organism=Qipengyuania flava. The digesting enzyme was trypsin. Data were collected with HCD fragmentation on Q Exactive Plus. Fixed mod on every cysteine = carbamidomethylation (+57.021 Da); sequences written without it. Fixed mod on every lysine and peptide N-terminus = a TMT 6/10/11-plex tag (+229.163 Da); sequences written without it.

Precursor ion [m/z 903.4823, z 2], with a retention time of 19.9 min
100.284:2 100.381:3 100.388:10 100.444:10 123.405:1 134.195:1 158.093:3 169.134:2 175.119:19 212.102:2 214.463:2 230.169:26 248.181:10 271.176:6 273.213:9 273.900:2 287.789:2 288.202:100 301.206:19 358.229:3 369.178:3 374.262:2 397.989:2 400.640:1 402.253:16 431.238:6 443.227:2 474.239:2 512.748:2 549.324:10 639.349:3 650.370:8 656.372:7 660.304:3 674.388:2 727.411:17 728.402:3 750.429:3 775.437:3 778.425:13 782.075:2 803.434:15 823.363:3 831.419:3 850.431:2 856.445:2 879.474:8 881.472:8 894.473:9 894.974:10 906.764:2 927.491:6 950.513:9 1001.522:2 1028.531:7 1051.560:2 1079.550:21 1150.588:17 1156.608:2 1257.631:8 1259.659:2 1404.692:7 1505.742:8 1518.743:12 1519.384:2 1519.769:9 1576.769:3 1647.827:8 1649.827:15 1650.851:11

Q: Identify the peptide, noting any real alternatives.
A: ATFTQTAEAPVGDLR, probability 99%

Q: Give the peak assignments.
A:
y1-NH3: 158.09
y1: 175.12
whole tag: 230.17
y2-NH3: 271.18
a1: 273.21
y2: 288.20
b1: 301.21
int. AEAP: 369.18
a2: 374.26
b2: 402.25
y4-NH3: 443.23
b3: 549.32
y6-NH3: 639.35
b4: 650.37
y6: 656.37
y7: 727.41
a5: 750.43
b5: 778.43
y8: 856.45
b6: 879.47
p-H2O^2: 894.47
p-NH3^2: 894.97
y9: 927.49
b7: 950.51
y10: 1028.53
a8: 1051.56
b8: 1079.55
b9: 1150.59
y11: 1156.61
y12: 1257.63
y13: 1404.69
y14: 1505.74
b13: 1518.74

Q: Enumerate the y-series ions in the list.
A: y1, y2, y6, y7, y8, y9, y10, y11, y12, y13 and y14.

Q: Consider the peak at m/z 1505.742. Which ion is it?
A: Peak m/z 1505.742 -> y14: the last 14 residues (TFTQTAEAPVGDLR), charge 1+.